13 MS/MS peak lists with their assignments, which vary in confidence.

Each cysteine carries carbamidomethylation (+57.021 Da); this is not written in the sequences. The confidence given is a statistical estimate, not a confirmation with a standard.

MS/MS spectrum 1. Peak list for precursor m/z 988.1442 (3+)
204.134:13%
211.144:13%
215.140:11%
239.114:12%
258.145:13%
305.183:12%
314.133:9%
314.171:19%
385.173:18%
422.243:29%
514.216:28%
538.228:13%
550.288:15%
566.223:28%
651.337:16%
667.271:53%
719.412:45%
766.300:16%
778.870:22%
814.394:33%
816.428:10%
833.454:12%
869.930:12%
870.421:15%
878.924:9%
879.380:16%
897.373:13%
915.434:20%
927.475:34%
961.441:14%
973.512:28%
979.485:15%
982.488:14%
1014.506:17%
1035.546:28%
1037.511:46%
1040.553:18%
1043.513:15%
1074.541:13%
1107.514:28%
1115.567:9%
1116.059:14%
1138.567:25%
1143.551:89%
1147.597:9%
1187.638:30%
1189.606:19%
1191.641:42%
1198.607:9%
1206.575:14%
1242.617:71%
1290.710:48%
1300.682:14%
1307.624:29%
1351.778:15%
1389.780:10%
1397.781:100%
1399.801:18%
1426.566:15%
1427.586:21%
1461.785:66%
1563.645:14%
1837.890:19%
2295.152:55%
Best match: HIDHPSEVVEVGQEVTVEVLDVDM[Oxidation]DR [strong]
Fragment ions: 766.300: y6 | 778.870: b14^2+ | 869.930: b16-18^2+ | 870.421: b16-17^2+ | 878.924: b16^2+ | 879.380: y7 | 915.434: b8 | 961.441: y8-17 | 982.488: precursor-17^3+ | 1014.506: b9 | 1043.513: y9-64 | 1107.514: y9 | 1138.567: y20^2+ | 1143.551: b10 | 1147.597: b21-18^2+ | 1206.575: y10 | 1242.617: b11 | 1307.624: y11 | 1837.890: b17-18 | 2295.152: b21-17

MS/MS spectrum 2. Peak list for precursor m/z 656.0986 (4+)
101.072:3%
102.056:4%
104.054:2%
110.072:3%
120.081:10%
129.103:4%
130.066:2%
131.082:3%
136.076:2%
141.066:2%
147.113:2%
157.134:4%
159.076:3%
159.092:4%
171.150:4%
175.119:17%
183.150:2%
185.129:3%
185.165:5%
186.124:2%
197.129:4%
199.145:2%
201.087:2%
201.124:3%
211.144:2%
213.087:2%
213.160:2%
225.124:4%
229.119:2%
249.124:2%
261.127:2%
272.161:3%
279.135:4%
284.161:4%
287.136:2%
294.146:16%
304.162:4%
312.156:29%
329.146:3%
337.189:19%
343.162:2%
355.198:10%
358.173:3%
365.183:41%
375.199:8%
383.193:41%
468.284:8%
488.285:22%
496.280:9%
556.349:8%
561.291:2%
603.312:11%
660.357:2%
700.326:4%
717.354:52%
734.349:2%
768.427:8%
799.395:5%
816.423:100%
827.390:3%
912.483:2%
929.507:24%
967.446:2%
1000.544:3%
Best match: VVSPAEAAEEADVIM[Oxidation]ILVPDPIQAK [weak]
Fragment ions: 101.072: Imm-Q | 102.056: Imm-E | 104.054: Imm-M | 129.103: y1-18 | 147.113: y1 | 171.150: a2 | 199.145: b2 | 201.124: y2-17 | 556.349: y5 | 768.427: y7

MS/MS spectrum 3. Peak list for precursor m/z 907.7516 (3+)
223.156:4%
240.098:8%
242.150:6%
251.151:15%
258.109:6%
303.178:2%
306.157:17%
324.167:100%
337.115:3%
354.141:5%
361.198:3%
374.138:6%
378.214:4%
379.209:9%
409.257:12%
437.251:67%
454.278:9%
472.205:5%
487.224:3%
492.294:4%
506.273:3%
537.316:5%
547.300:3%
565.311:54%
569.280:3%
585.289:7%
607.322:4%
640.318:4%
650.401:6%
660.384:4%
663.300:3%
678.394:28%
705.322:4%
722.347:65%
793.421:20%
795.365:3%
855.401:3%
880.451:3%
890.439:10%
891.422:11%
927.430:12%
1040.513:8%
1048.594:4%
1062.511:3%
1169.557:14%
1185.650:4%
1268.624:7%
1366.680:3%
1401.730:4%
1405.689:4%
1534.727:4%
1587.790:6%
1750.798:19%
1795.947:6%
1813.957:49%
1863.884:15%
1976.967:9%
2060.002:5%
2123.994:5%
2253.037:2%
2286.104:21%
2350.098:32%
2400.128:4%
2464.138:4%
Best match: EQNPEM[Oxidation]IISEEHVELGTEAHEAGR [very strong]
Fragment ions: 240.098: b2-18 | 258.109: b2 | 303.178: y3 | 354.141: b3-18 | 374.138: internal-PEM[Oxidation] | 487.224: internal-PEM[Oxidation]I | 569.280: y5 | 640.318: y6 | 927.430: y9 | 1040.513: y10 | 1062.511: y19^2+ | 1169.557: y11 | 1268.624: y12 | 1405.689: y13 | 1534.727: y14 | 1750.798: y16 | 1863.884: y17 | 1976.967: y18 | 2060.002: y19-64 | 2123.994: y19 | 2253.037: y20 | 2286.104: y21-64 | 2350.098: y21 | 2464.138: y22

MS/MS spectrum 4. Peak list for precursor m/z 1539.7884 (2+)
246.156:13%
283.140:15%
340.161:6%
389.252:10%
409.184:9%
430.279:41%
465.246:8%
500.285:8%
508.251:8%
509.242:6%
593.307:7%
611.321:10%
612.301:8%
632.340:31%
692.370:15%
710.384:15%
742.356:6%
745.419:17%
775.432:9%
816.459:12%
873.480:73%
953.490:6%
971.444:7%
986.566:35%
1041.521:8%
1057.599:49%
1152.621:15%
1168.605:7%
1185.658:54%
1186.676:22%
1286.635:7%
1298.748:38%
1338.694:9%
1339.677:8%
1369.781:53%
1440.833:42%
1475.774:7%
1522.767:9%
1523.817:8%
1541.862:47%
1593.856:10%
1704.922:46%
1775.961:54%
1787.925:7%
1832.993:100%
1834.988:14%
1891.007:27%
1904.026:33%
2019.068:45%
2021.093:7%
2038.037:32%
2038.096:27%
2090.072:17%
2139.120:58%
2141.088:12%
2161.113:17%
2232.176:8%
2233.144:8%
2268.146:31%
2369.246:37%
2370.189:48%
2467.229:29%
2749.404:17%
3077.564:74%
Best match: ALSGPGQVTETFDAYTAAIQALGALSDAIAR [very strong]
Fragment ions: 246.156: y2 | 283.140: internal-PGQ | 340.161: internal-GPGQ | 430.279: y4 | 465.246: b6-18 | 593.307: b7-18 | 611.321: b7 | 612.301: internal-PGQVTE | 632.340: y6 | 692.370: b8-18 | 710.384: b8 | 745.419: y7 | 816.459: y8 | 873.480: y9 | 986.566: y10 | 1041.521: b11 | 1057.599: y11 | 1185.658: y12 | 1298.748: y13 | 1369.781: y14 | 1440.833: y15 | 1541.862: y16 | 1704.922: y17 | 1775.961: y18 | 1891.007: y19 | 2038.037: y20 | 2139.120: y21 | 2268.146: y22

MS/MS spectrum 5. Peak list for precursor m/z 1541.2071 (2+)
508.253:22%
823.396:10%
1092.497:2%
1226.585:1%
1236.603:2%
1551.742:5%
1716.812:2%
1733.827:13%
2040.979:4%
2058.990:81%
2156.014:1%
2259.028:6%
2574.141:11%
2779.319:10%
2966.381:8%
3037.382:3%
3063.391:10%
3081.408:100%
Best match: DADFTTLSGDPVEPAYGPRPGDTVDGFER [weak]
Fragment ions: 508.253: y4 | 823.396: y7 | 1092.497: y10 | 1716.812: y16-17 | 1733.827: y16 | 2040.979: y19-18 | 2058.990: y19 | 2156.014: y20-18 | 2259.028: b22 | 2966.381: y28 | 3081.408: precursor

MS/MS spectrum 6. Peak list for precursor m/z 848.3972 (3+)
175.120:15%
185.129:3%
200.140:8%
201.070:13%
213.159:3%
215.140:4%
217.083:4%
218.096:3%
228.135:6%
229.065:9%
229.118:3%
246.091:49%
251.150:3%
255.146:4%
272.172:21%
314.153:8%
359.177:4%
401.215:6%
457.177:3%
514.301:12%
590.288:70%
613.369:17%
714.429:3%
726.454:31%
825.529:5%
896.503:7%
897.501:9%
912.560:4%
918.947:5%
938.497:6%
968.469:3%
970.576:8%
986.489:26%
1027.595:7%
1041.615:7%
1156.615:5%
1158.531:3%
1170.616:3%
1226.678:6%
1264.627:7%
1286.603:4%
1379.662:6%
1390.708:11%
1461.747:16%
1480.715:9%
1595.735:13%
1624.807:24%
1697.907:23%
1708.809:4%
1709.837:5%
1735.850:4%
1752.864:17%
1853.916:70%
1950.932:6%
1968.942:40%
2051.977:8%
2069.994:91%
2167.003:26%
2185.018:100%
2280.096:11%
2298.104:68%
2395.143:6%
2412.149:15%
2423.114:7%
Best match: MNLDTDTQYAFTRPIADHMFR [very strong]
Fragment ions: 175.120: y1 | 185.129: internal-IA | 200.140: internal-NL-28 | 217.083: internal-DT | 218.096: a2 | 228.135: internal-NL | 229.065: b2-17 | 229.118: internal-LD | 246.091: b2 | 359.177: b3 | 457.177: b4-17 | 590.288: y4 | 918.947: y15-17^2+ | 986.489: y8 | 1390.708: y11 | 1461.747: y12 | 1624.807: y13 | 1735.850: y14-17 | 1752.864: y14 | 1853.916: y15 | 1950.932: y16-18 | 1968.942: y16 | 2051.977: y17-18 | 2069.994: y17 | 2167.003: y18-18 | 2185.018: y18 | 2280.096: y19-18 | 2298.104: y19 | 2412.149: y20

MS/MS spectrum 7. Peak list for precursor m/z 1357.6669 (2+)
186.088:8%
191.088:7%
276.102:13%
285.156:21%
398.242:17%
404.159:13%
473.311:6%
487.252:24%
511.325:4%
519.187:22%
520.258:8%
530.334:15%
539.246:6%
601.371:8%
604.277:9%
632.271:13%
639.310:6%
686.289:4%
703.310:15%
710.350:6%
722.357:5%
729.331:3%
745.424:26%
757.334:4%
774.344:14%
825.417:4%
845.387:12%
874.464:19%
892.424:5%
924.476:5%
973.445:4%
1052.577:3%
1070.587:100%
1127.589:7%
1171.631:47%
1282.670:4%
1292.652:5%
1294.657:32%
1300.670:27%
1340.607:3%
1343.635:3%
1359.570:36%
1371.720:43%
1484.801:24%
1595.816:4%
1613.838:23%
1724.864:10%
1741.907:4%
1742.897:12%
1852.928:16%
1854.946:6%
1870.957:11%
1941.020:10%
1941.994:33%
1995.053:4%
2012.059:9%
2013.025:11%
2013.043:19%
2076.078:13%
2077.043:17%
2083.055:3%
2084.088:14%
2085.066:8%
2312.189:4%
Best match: M[Oxidation]QQDLAAAQQELAETPVEGSAGGGLVK [very strong]
Fragment ions: 186.088: internal-AGG | 276.102: b2 | 285.156: internal-GGGL | 404.159: b3 | 473.311: y5 | 519.187: b4 | 530.334: y6 | 601.371: y7 | 604.277: a5 | 632.271: b5 | 639.310: b6-64 | 686.289: b6-17 | 703.310: b6 | 710.350: b7-64 | 745.424: y9 | 774.344: b7 | 845.387: b8 | 874.464: y10 | 973.445: b9 | 1052.577: y12-18 | 1070.587: y12 | 1171.631: y13 | 1282.670: y14-18 | 1300.670: y14 | 1343.635: b12 | 1371.720: y15 | 1484.801: y16 | 1595.816: y17-18 | 1613.838: y17 | 1724.864: y18-17 | 1741.907: y18 | 1852.928: y19-17 | 1941.020: y20 | 2012.059: y21 | 2083.055: y22

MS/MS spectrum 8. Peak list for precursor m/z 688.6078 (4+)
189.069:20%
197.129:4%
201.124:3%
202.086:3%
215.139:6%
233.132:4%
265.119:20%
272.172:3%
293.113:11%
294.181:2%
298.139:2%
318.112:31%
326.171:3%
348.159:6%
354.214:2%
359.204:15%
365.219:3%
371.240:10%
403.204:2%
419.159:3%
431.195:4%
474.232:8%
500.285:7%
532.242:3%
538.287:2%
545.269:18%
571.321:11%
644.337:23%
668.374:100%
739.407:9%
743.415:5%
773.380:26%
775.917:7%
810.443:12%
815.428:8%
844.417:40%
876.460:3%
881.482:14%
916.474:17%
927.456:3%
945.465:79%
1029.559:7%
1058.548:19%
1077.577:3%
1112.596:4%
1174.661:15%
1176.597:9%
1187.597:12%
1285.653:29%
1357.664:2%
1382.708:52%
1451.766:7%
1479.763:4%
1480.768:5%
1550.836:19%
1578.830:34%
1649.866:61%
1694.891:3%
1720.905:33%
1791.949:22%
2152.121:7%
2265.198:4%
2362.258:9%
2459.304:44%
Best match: YEPPITEEPVRHEPPVAAAPAEPVR [very strong]
Fragment ions: 265.119: a2 | 293.113: b2 | 294.181: internal-PPV | 298.139: internal-PAE | 326.171: internal-EPV | 354.214: y3-17 | 365.219: internal-PPVA | 371.240: y3 | 500.285: y4 | 538.287: internal-PPITE | 571.321: y5 | 668.374: y6 | 739.407: y7 | 810.443: y8 | 881.482: y9 | 927.456: b16-17^2+ | 1174.661: y12 | 2152.121: y20 | 2265.198: y21 | 2362.258: y22 | 2459.304: y23

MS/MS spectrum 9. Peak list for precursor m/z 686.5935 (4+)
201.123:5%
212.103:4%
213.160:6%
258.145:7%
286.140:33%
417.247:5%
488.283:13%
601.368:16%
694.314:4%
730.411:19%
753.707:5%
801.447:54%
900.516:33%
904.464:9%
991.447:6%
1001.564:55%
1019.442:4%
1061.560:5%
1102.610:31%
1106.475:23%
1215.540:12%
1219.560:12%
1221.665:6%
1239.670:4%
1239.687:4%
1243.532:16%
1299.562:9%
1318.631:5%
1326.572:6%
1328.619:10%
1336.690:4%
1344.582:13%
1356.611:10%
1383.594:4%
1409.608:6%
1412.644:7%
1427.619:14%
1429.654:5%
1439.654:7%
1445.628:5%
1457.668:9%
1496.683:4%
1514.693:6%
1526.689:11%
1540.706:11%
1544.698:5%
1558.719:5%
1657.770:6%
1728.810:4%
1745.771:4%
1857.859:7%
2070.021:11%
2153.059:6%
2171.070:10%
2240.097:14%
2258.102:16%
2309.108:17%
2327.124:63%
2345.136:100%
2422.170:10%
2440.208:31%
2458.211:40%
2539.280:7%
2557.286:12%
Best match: GEVISSTFDRPAEDHTTVAELAIER [very strong]
Fragment ions: 201.123: internal-IS | 213.160: internal-VI | 258.145: a3 | 286.140: b3 | 417.247: y3 | 488.283: y4 | 601.368: y5 | 730.411: y6 | 801.447: y7 | 900.516: y8 | 904.464: y16^2+ | 1001.564: y9 | 1102.610: y10 | 1221.665: y11-18 | 1239.670: y11 | 1336.690: y12-18 | 2070.021: y18 | 2153.059: y19-18 | 2171.070: y19 | 2240.097: y20-18 | 2258.102: y20 | 2309.108: b22-18 | 2327.124: b22 | 2345.136: y21 | 2422.170: b23-18 | 2440.208: b23 | 2458.211: y22 | 2539.280: y23-18 | 2557.286: y23

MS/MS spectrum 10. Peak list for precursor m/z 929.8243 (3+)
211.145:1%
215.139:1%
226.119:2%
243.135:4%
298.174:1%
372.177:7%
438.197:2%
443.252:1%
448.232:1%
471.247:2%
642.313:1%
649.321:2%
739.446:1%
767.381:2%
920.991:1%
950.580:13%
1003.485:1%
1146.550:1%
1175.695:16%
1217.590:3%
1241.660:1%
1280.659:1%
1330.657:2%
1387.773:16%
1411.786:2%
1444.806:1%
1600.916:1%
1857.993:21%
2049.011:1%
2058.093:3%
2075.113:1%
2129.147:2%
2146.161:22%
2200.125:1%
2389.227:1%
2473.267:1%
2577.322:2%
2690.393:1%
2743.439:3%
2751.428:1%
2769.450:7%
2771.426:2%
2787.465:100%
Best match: PLSTGADAPTFERPGFTFRPLAVPSR [strong]
Fragment ions: 211.145: b2 | 298.174: b3 | 642.313: b7 | 739.446: y7 | 1280.659: y24-17^2+ | 1444.806: y13 | 1600.916: y14 | 2049.011: b19 | 2058.093: y18-17 | 2075.113: y18 | 2129.147: y19-17 | 2146.161: y19 | 2389.227: y22 | 2473.267: y23-17 | 2577.322: y24 | 2690.393: y25 | 2787.465: precursor

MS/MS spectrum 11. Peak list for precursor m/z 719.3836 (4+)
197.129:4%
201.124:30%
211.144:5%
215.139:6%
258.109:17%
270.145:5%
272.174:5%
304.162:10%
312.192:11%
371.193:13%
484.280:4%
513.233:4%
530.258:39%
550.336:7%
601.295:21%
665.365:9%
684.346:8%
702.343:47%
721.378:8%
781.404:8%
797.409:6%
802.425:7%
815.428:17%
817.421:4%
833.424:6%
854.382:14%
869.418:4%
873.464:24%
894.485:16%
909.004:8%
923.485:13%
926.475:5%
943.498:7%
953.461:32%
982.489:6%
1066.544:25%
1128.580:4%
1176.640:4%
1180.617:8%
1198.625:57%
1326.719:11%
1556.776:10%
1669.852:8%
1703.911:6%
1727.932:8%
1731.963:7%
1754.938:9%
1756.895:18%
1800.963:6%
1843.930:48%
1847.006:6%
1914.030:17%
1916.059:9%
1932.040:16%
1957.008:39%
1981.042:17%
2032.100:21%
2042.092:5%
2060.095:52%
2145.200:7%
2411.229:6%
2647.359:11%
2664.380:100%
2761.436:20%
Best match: LPPRPFGEPEGTRPLTVSQLTAPEER [strong]
Fragment ions: 197.129: internal-LT-18 | 201.124: internal-TV | 211.144: b2 | 215.139: internal-LT | 270.145: internal-TAP | 272.174: b5-18^2+ | 304.162: y2 | 312.192: internal-PLT | 513.233: y4-17 | 530.258: y4 | 601.295: y5 | 684.346: internal-PRPFGE | 702.343: y6 | 797.409: y7-18 | 815.428: y7 | 873.464: b16^2+ | 894.485: b8 | 1727.932: b16-18 | 1754.938: y16 | 1914.030: b18-18 | 1932.040: b18 | 1981.042: y18 | 2032.100: a19 | 2042.092: b19-18 | 2060.095: b19 | 2411.229: y22 | 2647.359: y24-17 | 2664.380: y24 | 2761.436: y25

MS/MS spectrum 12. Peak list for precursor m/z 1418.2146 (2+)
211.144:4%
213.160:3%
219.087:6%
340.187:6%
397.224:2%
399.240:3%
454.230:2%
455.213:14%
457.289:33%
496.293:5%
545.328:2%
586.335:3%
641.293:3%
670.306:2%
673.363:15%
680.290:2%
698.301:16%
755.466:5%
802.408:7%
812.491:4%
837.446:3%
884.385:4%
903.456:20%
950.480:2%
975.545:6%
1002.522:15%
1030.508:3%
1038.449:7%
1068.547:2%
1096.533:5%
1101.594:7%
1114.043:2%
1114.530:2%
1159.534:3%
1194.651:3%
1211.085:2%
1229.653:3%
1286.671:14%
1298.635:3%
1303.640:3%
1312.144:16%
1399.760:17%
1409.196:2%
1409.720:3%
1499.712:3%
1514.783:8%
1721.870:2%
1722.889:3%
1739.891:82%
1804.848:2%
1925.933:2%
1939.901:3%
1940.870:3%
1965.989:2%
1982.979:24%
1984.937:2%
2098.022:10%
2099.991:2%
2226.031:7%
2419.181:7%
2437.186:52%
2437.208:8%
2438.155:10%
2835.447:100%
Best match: VLWPIEDGGEPQDLGQVVTESEPGKR [very strong]
Fragment ions: 211.144: internal-PI | 213.160: b2 | 340.187: internal-PIE | 397.224: internal-LWP | 399.240: b3 | 454.230: internal-PQDL | 455.213: internal-PIED | 457.289: y4 | 496.293: b4 | 586.335: y5 | 673.363: y6 | 802.408: y7 | 903.456: y8 | 1002.522: y9 | 1096.533: b10 | 1101.594: y10 | 1229.653: y11 | 1286.671: y12 | 1303.640: b12-18 | 1312.144: y24^2+ | 1399.760: y13 | 1409.196: precursor-18^2+ | 1514.783: y14 | 1721.870: y16-18 | 1739.891: y16 | 1982.979: y19 | 2098.022: y20 | 2419.181: y23-18 | 2437.186: y23

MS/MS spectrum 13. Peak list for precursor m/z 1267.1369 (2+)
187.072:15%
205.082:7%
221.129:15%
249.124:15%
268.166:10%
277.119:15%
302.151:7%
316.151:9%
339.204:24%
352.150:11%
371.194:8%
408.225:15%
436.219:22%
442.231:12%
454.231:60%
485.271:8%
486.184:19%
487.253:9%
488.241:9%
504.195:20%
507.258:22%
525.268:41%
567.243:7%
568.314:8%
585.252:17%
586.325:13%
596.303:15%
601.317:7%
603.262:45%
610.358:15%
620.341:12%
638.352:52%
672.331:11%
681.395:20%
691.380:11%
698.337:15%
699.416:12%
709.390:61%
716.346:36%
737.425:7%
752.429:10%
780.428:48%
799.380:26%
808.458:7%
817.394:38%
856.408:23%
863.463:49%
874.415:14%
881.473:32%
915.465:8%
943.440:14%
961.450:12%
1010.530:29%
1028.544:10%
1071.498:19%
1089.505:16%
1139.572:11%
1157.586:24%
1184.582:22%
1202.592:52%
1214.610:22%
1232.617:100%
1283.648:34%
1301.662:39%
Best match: DATSEVLTGSQLVPGLADALAATFEG [strong]
Fragment ions: 187.072: b2 | 205.082: y2 | 221.129: internal-TF-28 | 249.124: internal-TF | 268.166: internal-PGL | 277.119: internal-FE | 316.151: internal-SEV | 339.204: internal-PGLA | 352.150: y3 | 371.194: internal-LADA | 454.231: internal-PGLAD | 486.184: b5-18 | 504.195: b5 | 525.268: internal-PGLADA | 585.252: b6-18 | 603.262: b6 | 698.337: b7-18 | 716.346: b7 | 799.380: b8-18 | 817.394: b8 | 856.408: b9-18 | 874.415: b9 | 943.440: b10-18 | 961.450: b10 | 1071.498: b11-18 | 1089.505: b11 | 1184.582: b12-18 | 1202.592: b12 | 1214.610: y13-18 | 1232.617: y13 | 1283.648: b13-18 | 1301.662: b13

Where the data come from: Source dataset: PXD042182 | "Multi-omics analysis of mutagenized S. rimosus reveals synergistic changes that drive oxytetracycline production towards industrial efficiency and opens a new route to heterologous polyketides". This one is from Streptomyces rimosus subsp. rimosus. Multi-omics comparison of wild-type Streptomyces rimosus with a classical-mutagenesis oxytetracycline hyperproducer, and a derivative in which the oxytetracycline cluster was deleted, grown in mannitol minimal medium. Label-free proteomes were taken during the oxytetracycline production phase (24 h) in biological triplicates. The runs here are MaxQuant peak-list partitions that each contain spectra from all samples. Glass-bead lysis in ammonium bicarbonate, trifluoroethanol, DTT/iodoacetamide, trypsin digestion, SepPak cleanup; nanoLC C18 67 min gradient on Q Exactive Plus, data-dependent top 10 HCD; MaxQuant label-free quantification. Protease used: trypsin. Processing: isotope clusters collapsed and converted to charge 1; other peaks left as measured.